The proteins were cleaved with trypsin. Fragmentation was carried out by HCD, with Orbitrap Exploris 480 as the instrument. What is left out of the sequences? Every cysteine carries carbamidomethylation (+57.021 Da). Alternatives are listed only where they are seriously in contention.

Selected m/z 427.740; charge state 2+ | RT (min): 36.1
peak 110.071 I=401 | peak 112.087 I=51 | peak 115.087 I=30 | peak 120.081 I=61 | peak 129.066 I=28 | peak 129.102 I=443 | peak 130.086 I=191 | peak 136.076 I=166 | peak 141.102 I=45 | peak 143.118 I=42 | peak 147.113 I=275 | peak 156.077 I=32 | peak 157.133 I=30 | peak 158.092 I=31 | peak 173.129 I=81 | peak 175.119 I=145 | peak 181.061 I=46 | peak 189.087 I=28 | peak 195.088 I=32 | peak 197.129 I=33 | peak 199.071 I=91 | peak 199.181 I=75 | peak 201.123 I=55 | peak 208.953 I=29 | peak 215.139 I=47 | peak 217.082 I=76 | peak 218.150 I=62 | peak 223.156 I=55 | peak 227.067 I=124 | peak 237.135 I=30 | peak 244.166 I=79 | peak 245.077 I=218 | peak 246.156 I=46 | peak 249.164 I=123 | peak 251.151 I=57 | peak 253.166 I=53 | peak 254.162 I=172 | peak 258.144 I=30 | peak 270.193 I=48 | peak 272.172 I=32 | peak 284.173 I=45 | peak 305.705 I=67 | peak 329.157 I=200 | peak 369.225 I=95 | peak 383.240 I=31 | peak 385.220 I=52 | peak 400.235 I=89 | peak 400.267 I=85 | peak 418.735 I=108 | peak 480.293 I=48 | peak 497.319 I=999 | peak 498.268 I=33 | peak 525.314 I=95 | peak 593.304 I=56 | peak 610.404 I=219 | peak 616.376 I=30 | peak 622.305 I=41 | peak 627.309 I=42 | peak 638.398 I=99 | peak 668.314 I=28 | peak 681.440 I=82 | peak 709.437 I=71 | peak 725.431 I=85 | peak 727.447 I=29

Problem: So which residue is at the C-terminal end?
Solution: Lysine (K).

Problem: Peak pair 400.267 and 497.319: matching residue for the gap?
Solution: The step is 97.052; proline (P) has residue mass 97.053 and matches it.

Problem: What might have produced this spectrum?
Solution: EDLPRPK (99%)

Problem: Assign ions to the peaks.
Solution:
  497.319 y4+
  129.102 y1-H2O+
  147.113 y1+
  610.404 y5+
  245.077 b2+
  130.086 y1-NH3+
  254.162 internal-PR
  227.067 b2-H2O+
  249.164 y4++
  418.735 prec-H2O++
  725.431 y6+
  400.267 y3+
  244.166 y2+
  217.082 a2+
  305.705 y5++
  593.304 b5-H2O+
  112.087 imm(R-NH3)
  480.293 y4-NH3+
  383.240 y3-NH3+

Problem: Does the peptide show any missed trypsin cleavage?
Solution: No, none.

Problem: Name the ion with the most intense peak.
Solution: Assignment for m/z 497.319: y4+, i.e. the last 4 residues (PRPK), charge 1+.

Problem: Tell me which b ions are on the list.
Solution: b2.

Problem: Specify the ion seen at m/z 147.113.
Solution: m/z 147.113 is labelled y1+, which refers to the last residue (K), charge 1+.